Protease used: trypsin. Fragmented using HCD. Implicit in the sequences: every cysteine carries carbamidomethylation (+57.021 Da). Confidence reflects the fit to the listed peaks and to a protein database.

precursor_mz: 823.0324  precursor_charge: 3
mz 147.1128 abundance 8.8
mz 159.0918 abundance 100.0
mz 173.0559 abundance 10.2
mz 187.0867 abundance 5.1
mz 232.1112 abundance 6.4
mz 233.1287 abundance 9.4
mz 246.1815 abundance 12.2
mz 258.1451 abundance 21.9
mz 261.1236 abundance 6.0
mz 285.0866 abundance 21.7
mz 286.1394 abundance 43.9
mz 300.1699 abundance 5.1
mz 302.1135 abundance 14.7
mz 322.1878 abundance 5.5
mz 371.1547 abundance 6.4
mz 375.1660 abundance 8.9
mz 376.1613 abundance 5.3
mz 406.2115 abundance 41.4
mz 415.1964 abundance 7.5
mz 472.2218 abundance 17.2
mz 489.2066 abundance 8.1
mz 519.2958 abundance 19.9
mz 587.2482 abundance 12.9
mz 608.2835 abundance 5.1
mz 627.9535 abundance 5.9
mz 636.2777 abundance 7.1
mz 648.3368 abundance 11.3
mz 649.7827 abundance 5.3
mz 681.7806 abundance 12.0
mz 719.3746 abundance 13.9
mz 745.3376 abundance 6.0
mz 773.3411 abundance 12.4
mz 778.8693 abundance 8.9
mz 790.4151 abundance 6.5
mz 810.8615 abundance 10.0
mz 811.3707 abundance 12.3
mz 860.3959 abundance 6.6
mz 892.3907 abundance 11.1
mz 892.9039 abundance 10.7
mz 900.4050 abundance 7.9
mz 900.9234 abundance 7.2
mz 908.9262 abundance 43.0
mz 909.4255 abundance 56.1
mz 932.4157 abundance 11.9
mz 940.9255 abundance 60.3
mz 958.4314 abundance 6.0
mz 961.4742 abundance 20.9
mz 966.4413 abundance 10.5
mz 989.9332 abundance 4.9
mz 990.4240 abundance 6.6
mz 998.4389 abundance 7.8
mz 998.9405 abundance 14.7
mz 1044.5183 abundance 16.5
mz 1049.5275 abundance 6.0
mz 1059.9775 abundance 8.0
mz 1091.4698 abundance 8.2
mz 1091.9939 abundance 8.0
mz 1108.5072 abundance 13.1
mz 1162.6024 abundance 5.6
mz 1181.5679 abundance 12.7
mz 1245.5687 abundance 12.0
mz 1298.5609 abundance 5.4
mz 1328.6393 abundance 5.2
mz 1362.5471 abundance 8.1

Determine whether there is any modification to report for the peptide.
Yes, specifically oxidation on M12.

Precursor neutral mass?
2466.075 Da, found by subtracting 1.00728 from the m/z and multiplying the difference by 3.

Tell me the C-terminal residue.
That is lysine (K).

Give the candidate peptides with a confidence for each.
{"DGLWDPYNNFHM[Oxidation]GNAAEICVK": "99%"}

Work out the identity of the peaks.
{"y1": 147.1128, "Imm-W": 159.0918, "b2": 173.0559, "int(PY-CO)": 233.1287, "y2": 246.1815, "a3": 258.1451, "int(PY)": 261.1236, "b3": 286.1394, "int(LW)": 300.1699, "int(WD)": 302.1135, "int(PYN)": 375.1660, "int(NNF)": 376.1613, "y3": 406.2115, "int(LWD)": 415.1964, "b4": 472.2218, "int(PYNN)": 489.2066, "y4": 519.2958, "b5": 587.2482, "int(PYNNF)": 636.2777, "y5": 648.3368, "y6": 719.3746, "y13-NH3++": 745.3376, "int(PYNNFH)": 773.3411, "y14-CH4SO++": 778.8693, "y7": 790.4151, "y14++": 810.8615, "y15-CH4SO++": 860.3959, "y15++": 892.3907, "y16-CH4SO++": 908.9262, "y16-CH4SO++ iso1": 909.4255, "y16-NH3++": 932.4157, "y16++": 940.9255, "y9": 961.4742, "y17-CH4SO++": 966.4413, "y17-NH3++": 989.9332, "y17++": 998.4389, "y17++ iso1": 998.9405, "y10-CH4SO": 1044.5183, "y18++": 1091.4698, "y10": 1108.5072, "y11-CH4SO": 1181.5679, "y11": 1245.5687, "y12-CH4SO": 1328.6393}

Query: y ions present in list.
y1, y2, y3, y4, y5, y6, y7, y9, y10, y11, y14, y15, y16, y17 and y18.